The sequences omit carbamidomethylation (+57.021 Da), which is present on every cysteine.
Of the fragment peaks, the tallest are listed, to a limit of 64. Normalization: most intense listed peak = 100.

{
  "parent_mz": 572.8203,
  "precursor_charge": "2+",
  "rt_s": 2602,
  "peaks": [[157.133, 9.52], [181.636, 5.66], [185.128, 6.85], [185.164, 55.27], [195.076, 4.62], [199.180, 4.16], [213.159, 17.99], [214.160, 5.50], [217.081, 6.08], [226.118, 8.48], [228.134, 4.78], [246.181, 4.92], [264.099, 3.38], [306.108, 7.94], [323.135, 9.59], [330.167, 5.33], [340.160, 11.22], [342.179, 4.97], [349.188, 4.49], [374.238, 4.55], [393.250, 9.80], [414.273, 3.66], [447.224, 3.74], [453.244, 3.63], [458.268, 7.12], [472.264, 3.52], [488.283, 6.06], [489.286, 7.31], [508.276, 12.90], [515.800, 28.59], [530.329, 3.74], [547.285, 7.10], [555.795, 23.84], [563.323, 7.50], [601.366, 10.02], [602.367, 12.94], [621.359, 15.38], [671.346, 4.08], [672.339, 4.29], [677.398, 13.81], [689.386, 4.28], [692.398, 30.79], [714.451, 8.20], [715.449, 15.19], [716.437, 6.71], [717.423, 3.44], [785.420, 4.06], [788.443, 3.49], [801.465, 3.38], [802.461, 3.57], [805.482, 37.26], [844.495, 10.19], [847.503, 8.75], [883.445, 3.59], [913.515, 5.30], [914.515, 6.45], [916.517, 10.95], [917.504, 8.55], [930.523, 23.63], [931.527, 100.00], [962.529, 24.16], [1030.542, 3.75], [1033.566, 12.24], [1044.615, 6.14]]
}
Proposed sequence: NPQLAIDFVK, 99%
Modified residues: none
Monoisotopic mass: 1143.6288 Da
Matched intensity: 27%
Bonds covered: 7 of 9
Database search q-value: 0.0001
Source protein: Vacuolar protein sorting-associated protein 41 (VPS41, P38959)
Species: Saccharomyces cerevisiae
Order not shown by the fragments: P2-Q3, V9-K10
Peak annotations:
* 195.076 = b2-NH3
* 246.181 = y2
* 323.135 = b3-NH3
* 340.160 = b3
* 393.250 = y3
* 447.224 = int. AIDF
* 453.244 = b4
* 458.268 = y8-H2O++
* 508.276 = y4
* 515.800 = y9++
* 621.359 = y5
* 692.398 = y6
* 805.482 = y7
* 916.517 = y8-NH3
Likely co-fragmented peptide: VISEILNNIK [z=2] - b2 213.159, y3 374.238, y4 488.283, y5 601.366, y6 714.451, y8 930.523

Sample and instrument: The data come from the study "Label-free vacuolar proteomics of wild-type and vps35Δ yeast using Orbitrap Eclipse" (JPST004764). The material is from Saccharomyces cerevisiae. The study asks which proteins, especially retromer cargoes, accumulate in the vacuole when the retromer subunit Vps35 is missing. Vacuoles were isolated from wild-type and vps35 deletion budding yeast grown to stationary phase and compared by label-free proteomics. Recorded for this sample: strain: BY4741; material: isolated vacuoles; genotype: vps35 deletion; time: stationary phase. Digestion enzyme: trypsin. The peptide ions were fragmented by HCD; the mass spectrometer was Orbitrap Eclipse.